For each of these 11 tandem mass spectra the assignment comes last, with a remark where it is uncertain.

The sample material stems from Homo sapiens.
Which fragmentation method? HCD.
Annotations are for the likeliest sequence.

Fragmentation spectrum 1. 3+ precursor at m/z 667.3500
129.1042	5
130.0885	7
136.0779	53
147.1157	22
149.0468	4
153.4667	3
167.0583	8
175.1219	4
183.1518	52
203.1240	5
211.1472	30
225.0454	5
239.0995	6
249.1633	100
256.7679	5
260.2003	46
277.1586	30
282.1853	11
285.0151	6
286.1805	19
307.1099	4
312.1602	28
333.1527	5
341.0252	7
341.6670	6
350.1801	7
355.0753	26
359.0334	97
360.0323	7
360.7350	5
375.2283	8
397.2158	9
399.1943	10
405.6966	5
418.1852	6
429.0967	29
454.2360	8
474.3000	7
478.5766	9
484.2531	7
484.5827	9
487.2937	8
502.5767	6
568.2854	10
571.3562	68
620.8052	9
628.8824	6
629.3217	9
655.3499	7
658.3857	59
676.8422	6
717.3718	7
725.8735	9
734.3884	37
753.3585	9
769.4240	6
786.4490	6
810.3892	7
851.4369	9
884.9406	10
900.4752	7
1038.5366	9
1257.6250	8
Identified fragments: 147.1157 y1 +K; 260.2003 y2 +I; 375.2283 y3 +D; 474.3000 y4 +V; 571.3562 y5 +P; 286.1805 y5(2+); 658.3857 y6 +S; 786.4490 y7 +Q; 129.1042 y1-H2O; 130.0885 y1-NH3; 769.4240 y7-NH3; 282.1853 internal PIA; 312.1602 internal PVD; 399.1943 internal SPVD; 136.0779 imm Y
Ranked matches:
- [Acetyl]-SKLYPIANGNNQSPVDIK (confidence 85%)

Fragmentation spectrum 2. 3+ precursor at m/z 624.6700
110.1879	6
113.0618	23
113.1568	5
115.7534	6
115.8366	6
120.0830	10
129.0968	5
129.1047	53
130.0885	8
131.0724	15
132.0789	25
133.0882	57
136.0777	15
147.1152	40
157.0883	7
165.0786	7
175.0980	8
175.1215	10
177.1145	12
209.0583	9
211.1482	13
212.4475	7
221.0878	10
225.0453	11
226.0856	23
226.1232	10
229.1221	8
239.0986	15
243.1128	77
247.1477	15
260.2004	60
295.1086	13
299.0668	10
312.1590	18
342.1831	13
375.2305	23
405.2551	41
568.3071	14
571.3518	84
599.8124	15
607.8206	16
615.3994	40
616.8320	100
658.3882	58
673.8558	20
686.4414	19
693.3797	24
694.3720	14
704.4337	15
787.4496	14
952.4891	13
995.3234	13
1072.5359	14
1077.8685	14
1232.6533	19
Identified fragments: 147.1152 y1 +K; 260.2004 y2 +I; 375.2305 y3 +D; 571.3518 y5 +PV; 658.3882 y6 +S; 1072.5359 y10; 405.2551 b3 +KLY; 615.3994 b5 +PI; 686.4414 b6 +A; 607.8206 b11(2+); 129.1047 y1-H2O; 130.0885 y1-NH3; 243.1128 internal ANG; 312.1590 internal PVD; 136.0777 imm Y
Ranked matches:
- KLYPIANGN[Deamidated]NQSPVDIK (confidence 35%)
- KLYPIANGNNQ[Deamidated]SPVDIK (confidence 20%)
- KLYPIAN[Deamidated]GNNQSPVDIK (confidence 20%)
- KLYPIANGNN[Deamidated]QSPVDIK (confidence 15%)

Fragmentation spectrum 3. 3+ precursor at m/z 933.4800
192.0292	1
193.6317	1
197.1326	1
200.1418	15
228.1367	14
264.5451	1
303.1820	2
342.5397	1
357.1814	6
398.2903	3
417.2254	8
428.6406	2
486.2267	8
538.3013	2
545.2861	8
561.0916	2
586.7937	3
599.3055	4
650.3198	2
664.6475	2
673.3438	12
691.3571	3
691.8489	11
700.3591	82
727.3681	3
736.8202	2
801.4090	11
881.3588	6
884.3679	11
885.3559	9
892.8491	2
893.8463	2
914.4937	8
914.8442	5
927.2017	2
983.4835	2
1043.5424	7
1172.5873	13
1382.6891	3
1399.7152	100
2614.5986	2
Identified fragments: 303.1820 y2 +QR; 417.2254 y3 +N; 545.2861 y4 +Q; 673.3438 y5 +Q; 801.4090 y6 +Q; 914.4937 y7 +L; 1043.5424 y8 +E; 1172.5873 y9 +E; 586.7937 y9(2+); 1399.7152 y11 +NI; 700.3591 y11(2+); 1382.6891 y11-NH3; 691.3571 y11-H2O(2+); 691.8489 y11-NH3(2+); 200.1418 internal NI-CO; 228.1367 internal NI; 357.1814 internal NIE; 486.2267 internal NIEE
Ranked matches:
- SEVISQHLVSYRNIEELQQQNQR (confidence 90%)

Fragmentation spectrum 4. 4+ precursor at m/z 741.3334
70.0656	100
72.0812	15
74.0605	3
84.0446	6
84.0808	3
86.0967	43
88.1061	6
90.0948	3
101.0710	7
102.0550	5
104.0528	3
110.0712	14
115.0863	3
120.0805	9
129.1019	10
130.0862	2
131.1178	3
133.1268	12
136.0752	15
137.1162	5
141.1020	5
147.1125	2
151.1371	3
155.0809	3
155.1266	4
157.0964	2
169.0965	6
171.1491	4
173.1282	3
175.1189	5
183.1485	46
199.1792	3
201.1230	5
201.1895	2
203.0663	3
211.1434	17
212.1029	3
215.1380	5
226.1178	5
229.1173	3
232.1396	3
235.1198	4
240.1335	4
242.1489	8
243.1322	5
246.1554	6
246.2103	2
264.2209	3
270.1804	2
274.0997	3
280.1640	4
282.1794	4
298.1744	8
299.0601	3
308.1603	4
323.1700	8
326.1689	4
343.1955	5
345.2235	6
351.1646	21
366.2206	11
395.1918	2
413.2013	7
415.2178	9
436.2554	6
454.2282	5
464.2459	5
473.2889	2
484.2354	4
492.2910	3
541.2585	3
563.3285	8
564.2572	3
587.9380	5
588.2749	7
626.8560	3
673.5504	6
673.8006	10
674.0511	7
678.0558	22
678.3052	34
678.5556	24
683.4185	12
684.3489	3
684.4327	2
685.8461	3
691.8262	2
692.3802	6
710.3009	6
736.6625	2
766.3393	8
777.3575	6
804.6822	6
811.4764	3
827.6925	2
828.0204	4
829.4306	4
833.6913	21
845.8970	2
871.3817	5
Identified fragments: 175.1189 y1 +R; 232.1396 y2 +G; 345.2235 y3 +L; 492.2910 y4 +F; 563.3285 y5 +A; 829.4306 y7 +HE; 415.2178 y7(2+); 691.8262 y11(2+); 777.3575 y13(2+) +GN; 564.2572 y14(3+) +H; 587.9380 y15(3+) +A; 766.3393 y20(3+); 804.6822 y21(3+) +D; 833.6913 y22(3+) +S; 871.3817 y23(3+) +L; 678.0558 y24(4+) +P; 351.1646 b4; 464.2459 b5 +L; 84.0446 a1; 155.0809 a2; 226.1178 a3; 323.1700 a4; 436.2554 a5; 141.1020 internal AP-CO; 169.0965 internal AP; 173.1282 internal LS-CO; 183.1485 internal PL-CO; 201.1230 internal LS; 203.0663 internal SD; 211.1434 internal PL; 235.1198 internal PH; 240.1335 internal AAP; 280.1640 internal PLS-H2O; 282.1794 internal APL; 298.1744 internal PLS; 413.2013 internal PLSD; 484.2354 internal PLSDA; 70.0656 imm P; 86.0967 imm L/I; 101.0710 imm Q; 102.0550 imm E; 110.0712 imm H; 120.0805 imm F; 136.0752 imm Y; 588.2749 y15(3+) iso1; 678.3052 y24(4+) iso1; 678.5556 y24(4+) iso2
Ranked matches:
- [Gln->pyro-Glu]-QAAPLSDAPHDDAHGNFQYDHEAFLGR (confidence 99%)

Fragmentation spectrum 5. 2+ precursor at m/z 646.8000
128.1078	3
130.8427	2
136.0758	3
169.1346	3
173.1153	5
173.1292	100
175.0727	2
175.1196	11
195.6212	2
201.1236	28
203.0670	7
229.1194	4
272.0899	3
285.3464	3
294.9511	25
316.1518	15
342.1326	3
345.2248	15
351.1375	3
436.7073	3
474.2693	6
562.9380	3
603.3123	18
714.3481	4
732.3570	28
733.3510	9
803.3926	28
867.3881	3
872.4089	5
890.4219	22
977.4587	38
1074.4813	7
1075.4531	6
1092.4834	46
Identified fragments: 175.1196 y1 +R; 345.2248 y3 +GL; 474.2693 y4 +E; 603.3123 y5 +E; 732.3570 y6 +E; 803.3926 y7 +A; 890.4219 y8 +S; 977.4587 y9 +S; 1092.4834 y10 +D; 201.1236 b2 +SL; 316.1518 b3 +D; 714.3481 y6-H2O; 872.4089 y8-H2O; 436.7073 y8-H2O(2+); 1074.4813 y10-H2O; 1075.4531 y10-NH3; 173.1292 a2; 175.0727 internal SS; 203.0670 internal DS; 229.1194 internal LD
Ranked matches:
- SLDSSAEEEGLR (confidence 99%)

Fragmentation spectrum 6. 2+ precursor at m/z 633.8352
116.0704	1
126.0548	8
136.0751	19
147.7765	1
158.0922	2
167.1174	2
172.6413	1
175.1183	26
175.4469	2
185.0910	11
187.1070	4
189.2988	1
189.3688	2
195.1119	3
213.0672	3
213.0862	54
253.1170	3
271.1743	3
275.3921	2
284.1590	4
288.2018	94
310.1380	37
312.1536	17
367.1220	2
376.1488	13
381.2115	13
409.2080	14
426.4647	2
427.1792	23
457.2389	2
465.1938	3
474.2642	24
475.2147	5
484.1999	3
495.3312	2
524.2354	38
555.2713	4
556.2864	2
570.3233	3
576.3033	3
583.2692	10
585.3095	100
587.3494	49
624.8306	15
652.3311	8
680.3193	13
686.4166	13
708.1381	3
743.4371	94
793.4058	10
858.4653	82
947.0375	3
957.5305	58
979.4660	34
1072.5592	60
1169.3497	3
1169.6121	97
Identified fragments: 175.1183 y1 +R; 288.2018 y2 +I; 474.2642 y4 +GE; 587.3494 y5 +I; 686.4166 y6 +V; 743.4371 y7 +G; 858.4653 y8 +D; 957.5305 y9 +V; 1072.5592 y10 +D; 1169.6121 y11 +P; 585.3095 y11(2+); 195.1119 b2 +PP; 310.1380 b3 +D; 409.2080 b4 +V; 524.2354 b5 +D; 680.3193 b7 +GV; 793.4058 b8 +I; 979.4660 b10 +GE; 158.0922 y1-NH3; 271.1743 y2-NH3; 457.2389 y4-NH3; 570.3233 y5-NH3; 576.3033 y11-H2O(2+); 167.1174 a2; 381.2115 a4; 652.3311 a7; 624.8306 precursor-H2O(2+); 185.0910 internal PD-CO; 213.0862 internal PD; 312.1536 internal PDV; 427.1792 internal PDVD; 484.1999 internal PDVDG; 583.2692 internal PDVDGV
Ranked matches:
- PPDVDGVIGEIR (confidence 99%)

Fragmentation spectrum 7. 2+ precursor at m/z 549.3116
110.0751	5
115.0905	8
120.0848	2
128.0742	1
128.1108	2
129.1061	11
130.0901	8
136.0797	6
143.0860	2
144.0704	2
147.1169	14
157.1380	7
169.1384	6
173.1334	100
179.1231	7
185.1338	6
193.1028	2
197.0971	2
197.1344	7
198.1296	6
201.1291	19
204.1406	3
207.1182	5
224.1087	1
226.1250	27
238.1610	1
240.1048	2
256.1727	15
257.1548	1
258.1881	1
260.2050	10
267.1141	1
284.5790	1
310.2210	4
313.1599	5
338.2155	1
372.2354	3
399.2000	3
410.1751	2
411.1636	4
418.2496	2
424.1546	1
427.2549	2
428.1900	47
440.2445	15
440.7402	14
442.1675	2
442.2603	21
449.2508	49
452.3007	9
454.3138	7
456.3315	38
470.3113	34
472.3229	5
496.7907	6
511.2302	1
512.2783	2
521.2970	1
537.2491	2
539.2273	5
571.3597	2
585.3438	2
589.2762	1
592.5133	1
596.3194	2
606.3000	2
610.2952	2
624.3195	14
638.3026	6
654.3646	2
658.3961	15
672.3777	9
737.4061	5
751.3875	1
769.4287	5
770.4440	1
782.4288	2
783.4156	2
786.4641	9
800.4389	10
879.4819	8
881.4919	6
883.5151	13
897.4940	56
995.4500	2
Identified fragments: 610.2952 b6-H2O
Ranked matches:
- EAPQTTPIIK (confidence 60%)

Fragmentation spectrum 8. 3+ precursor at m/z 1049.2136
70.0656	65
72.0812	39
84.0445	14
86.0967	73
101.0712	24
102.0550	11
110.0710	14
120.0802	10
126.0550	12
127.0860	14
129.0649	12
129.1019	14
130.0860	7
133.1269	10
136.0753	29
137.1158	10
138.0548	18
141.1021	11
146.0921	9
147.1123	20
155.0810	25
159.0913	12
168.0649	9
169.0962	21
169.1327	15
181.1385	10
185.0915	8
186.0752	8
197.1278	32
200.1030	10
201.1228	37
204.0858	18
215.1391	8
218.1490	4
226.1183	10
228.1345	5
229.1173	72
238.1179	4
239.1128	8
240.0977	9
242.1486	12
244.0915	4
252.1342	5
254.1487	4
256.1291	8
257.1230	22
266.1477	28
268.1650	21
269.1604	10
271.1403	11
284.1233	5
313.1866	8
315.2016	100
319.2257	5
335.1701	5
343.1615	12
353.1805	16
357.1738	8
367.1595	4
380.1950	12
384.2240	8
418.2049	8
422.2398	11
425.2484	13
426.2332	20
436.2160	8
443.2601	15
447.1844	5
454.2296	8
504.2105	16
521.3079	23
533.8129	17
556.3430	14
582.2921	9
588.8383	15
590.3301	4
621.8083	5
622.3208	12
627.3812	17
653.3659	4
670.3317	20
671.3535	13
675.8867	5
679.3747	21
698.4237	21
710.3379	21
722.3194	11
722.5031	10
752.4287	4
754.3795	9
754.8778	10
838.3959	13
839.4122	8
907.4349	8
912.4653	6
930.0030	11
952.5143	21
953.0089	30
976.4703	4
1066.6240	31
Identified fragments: 147.1123 y1 +K; 218.1490 y2 +A; 315.2016 y3 +P; 443.2601 y4 +Q; 556.3430 y5 +L; 627.3812 y6 +A; 698.4237 y7 +A; 1066.6240 y11; 533.8129 y11(2+); 952.5143 y20(2+); 197.1278 b2 +VP; 268.1650 b3 +A; 422.2398 b5 +PG; 521.3079 b6 +V; 621.8083 b13(2+); 670.3317 b14(2+) +P; 754.3795 b16(2+) +PA; 976.4703 b21(2+); 129.1019 y1-H2O; 130.0860 y1-NH3; 201.1228 y2-NH3; 425.2484 y4-H2O; 426.2332 y4-NH3; 588.8383 y12-H2O(2+); 653.3659 y13-NH3(2+); 839.4122 b18-H2O(2+); 169.1327 a2; 127.0860 internal PG-CO; 129.0649 internal GA; 141.1021 internal PA-CO; 155.0810 internal PG; 169.0962 internal PA; 185.0915 internal PS; 200.1030 internal AQ; 226.1183 internal QP; 238.1179 internal PAS-H2O; 242.1486 internal LQ; 254.1487 internal PGV; 256.1291 internal PAS; 257.1230 internal QQ; 266.1477 internal PAP; 284.1233 internal GEP; 313.1866 internal ALQ; 353.1805 internal PPAS; 357.1738 internal PAST; 384.2240 internal AALQ; 454.2296 internal PPAST; 70.0656 imm P; 72.0812 imm V; 84.0445 imm E-H2O; 86.0967 imm L/I; 101.0712 imm Q; 102.0550 imm E; 110.0710 imm H; 754.8778 b16(2+) iso1; 953.0089 y20(2+) iso1
Ranked matches:
- VPAPGVPHSDVGEPPASTGAQQPSALAALQPAK (confidence 99%)

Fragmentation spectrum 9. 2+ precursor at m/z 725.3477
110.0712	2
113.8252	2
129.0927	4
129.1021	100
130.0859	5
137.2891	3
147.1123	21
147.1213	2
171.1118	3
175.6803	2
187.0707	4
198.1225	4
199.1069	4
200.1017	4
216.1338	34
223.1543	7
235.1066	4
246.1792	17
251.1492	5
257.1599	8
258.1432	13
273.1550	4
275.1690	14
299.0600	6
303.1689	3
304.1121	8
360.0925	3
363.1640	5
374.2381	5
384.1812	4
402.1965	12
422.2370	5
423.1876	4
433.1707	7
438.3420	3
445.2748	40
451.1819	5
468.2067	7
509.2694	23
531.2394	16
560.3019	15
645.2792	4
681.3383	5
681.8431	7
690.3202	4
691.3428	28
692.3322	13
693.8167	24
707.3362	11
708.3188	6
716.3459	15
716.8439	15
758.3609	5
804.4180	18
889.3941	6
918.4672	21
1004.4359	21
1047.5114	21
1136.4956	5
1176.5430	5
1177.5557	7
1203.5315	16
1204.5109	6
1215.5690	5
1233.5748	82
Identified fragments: 147.1123 y1 +K; 246.1792 y2 +V; 374.2381 y3 +Q; 445.2748 y4 +A; 560.3019 y5 +D; 691.3428 y6 +M; 804.4180 y7 +L; 918.4672 y8 +N; 1047.5114 y9 +E; 1176.5430 y10 +E; 1233.5748 y11 +G; 681.3383 y12(2+) +K; 216.1338 b2 +SK; 273.1550 b3 +G; 402.1965 b4 +E; 531.2394 b5 +E; 645.2792 b6 +N; 758.3609 b7 +L; 1004.4359 b9 +MD; 1203.5315 b11 +AQ; 129.1021 y1-H2O; 130.0859 y1-NH3; 1215.5690 y11-H2O; 198.1225 b2-H2O; 199.1069 b2-NH3; 716.3459 precursor-NH3(2+); 187.0707 internal GE; 200.1017 internal AQ; 681.8431 y12(2+) iso1; 716.8439 precursor-NH3(2+) iso1; 1177.5557 y10 iso1
Ranked matches:
- SKGEENLMDAQVK at M+1 (confidence 90%)

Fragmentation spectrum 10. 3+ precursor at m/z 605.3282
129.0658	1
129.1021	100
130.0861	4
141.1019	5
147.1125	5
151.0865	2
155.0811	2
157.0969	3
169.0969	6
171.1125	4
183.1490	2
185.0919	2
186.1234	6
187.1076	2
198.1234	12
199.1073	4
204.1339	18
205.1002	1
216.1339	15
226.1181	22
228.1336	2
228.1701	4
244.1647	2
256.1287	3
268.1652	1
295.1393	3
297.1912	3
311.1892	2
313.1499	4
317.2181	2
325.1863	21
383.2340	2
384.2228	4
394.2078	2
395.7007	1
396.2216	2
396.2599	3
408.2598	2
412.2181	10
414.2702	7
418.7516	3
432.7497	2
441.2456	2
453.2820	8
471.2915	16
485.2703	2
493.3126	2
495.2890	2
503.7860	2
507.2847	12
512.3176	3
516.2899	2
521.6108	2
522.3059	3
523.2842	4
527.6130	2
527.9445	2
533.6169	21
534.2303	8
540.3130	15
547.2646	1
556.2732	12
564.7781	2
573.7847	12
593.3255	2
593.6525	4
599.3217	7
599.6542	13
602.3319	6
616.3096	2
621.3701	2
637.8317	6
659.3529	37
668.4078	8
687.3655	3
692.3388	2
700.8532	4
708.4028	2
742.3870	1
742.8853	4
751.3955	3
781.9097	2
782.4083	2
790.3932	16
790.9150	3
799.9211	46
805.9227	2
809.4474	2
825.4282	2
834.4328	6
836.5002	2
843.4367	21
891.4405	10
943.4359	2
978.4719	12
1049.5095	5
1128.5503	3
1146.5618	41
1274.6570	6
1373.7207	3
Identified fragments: 147.1125 y1 +K; 204.1339 y2 +G; 317.2181 y3 +L; 414.2702 y4 +P; 471.2915 y5 +G; 602.3319 y6 +M; 659.3529 y7 +G; 790.3932 y8 +M; 395.7007 y8(2+); 891.4405 y9 +T; 978.4719 y10 +S; 1049.5095 y11 +A; 1146.5618 y12 +P; 573.7847 y12(2+); 1274.6570 y13 +K; 637.8317 y13(2+); 1373.7207 y14 +V; 687.3655 y14(2+); 751.3955 y15(2+) +Q; 799.9211 y16(2+) +P; 533.6169 y16(3+); 843.4367 y17(2+) +S; 216.1339 b2 +KS; 157.0969 b3(2+) +P; 441.2456 b4 +Q; 540.3130 b5 +V; 668.4078 b6 +K; 383.2340 b7(2+) +P; 836.5002 b8 +A; 418.7516 b8(2+); 700.8532 b14(2+); 805.9227 b16(2+) +PL; 834.4328 b17(2+) +G; 129.1021 y1-H2O; 130.0861 y1-NH3; 186.1234 y2-H2O; 187.1076 y2-NH3; 396.2599 y4-H2O; 1128.5503 y12-H2O; 564.7781 y12-H2O(2+); 742.3870 y15-H2O(2+); 742.8853 y15-NH3(2+); 790.9150 y16-H2O(2+); 198.1234 b2-H2O; 199.1073 b2-NH3; 522.3059 b5-H2O; 523.2842 b5-NH3; 503.7860 b10-H2O(2+); 692.3388 b14-NH3(2+); 825.4282 b17-H2O(2+); 512.3176 a5; 599.3217 precursor-H2O(3+); 599.6542 precursor-NH3(3+); 141.1019 internal PA-CO; 155.0811 internal GP; 169.0969 internal PA; 171.1125 internal LG; 185.0919 internal SP; 226.1181 internal PQ; 228.1336 internal QV; 228.1701 internal VK; 256.1287 internal PAS; 268.1652 internal GPL; 295.1393 internal SPQ-H2O; 297.1912 internal KPA; 313.1499 internal SPQ; 325.1863 internal PQV; 384.2228 internal KPAS; 412.2181 internal SPQV; 453.2820 internal PQVK; 621.3701 internal PQVKPA
Ranked matches:
- KSPQVKPASTMGMGPLGK (confidence 99%)

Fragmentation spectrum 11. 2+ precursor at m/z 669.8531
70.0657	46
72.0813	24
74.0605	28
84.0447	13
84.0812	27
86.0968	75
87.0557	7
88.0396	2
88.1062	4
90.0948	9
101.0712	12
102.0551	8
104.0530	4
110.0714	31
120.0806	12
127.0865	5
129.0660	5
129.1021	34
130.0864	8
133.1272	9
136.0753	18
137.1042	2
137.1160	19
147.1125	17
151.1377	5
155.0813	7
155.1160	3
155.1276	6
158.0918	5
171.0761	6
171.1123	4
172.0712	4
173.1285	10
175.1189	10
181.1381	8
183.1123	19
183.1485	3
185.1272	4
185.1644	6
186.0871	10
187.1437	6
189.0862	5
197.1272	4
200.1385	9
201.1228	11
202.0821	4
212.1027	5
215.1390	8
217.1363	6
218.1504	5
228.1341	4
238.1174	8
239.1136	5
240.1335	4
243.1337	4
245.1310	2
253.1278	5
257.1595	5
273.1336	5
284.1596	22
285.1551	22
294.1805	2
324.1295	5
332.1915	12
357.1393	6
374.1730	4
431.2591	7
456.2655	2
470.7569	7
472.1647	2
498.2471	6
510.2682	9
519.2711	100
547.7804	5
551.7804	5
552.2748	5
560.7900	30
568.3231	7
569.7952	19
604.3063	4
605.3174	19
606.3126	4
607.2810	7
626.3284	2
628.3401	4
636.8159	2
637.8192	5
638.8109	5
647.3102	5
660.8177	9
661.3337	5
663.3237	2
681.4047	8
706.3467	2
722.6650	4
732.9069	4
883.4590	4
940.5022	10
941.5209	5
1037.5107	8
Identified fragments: 147.1125 y1 +K; 218.1504 y2 +A; 332.1915 y3 +N; 431.2591 y4 +V; 568.3231 y5 +H; 681.4047 y6 +L; 883.4590 y8 +SD; 519.2711 y10(2+) +PG; 569.7952 y11(2+) +T; 201.1228 b2 +IS; 129.1021 y1-H2O; 130.0864 y1-NH3; 200.1385 y2-H2O; 510.2682 y10-H2O(2+); 560.7900 y11-H2O(2+); 604.3063 y12-H2O(2+); 183.1123 b2-H2O; 284.1596 b3-H2O; 552.2748 b11-H2O(2+); 173.1285 a2; 661.3337 precursor-NH3(2+); 127.0865 internal PG-CO; 155.0813 internal PG; 158.0918 internal NA-CO; 171.0761 internal ST-H2O; 186.0871 internal NA; 189.0862 internal ST; 285.1551 internal VNA; 357.1393 internal PGSD; 607.2810 internal PGSDLH; 70.0657 imm P; 72.0813 imm V; 74.0605 imm T; 84.0812 imm K-NH3; 86.0968 imm L/I; 87.0557 imm N; 88.0396 imm D; 110.0714 imm H
Ranked matches:
- ISTPGSDLHVNAK (confidence 99%)